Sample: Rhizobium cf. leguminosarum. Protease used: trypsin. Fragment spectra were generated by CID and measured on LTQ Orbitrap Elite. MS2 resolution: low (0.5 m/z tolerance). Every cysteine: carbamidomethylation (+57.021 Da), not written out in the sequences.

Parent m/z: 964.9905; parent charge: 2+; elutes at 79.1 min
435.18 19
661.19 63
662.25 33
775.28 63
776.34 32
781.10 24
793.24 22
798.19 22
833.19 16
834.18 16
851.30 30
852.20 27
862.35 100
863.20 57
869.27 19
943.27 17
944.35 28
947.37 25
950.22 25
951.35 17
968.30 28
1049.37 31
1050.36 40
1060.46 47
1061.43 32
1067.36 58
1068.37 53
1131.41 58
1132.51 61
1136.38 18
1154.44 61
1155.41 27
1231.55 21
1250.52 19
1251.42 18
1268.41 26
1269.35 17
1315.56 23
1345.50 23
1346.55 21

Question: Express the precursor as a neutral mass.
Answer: 1927.966 Da, which is the difference m/z − 1.00728 multiplied by 2.

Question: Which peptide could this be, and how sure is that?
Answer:
  ETNPAADVAVVSNPEFLR (prob. 0.99)

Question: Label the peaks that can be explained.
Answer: 435.18 [y3], 661.19 [y5], 662.25 [y5 isotope], 775.28 [y6], 776.34 [y6 isotope], 781.10 [b8-NH3], 793.24 [y15++], 798.19 [b8], 862.35 [y7], 863.20 [y7 isotope], 869.27 [b9], 943.27 [y8-H2O], 944.35 [y8-NH3], 950.22 [b10-H2O], 951.35 [b10-H2O isotope], 968.30 [b10], 1049.37 [b11-H2O], 1050.36 [b11-NH3], 1060.46 [y9], 1061.43 [y9 isotope], 1067.36 [b11], 1131.41 [y10], 1136.38 [b12-H2O], 1154.44 [b12], 1155.41 [b12 isotope], 1250.52 [b13-H2O], 1268.41 [b13], 1269.35 [b13 isotope], 1345.50 [y12], 1346.55 [y12 isotope]

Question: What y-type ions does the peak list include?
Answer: y3, y5, y6, y7, y9, y10, y12 and y15.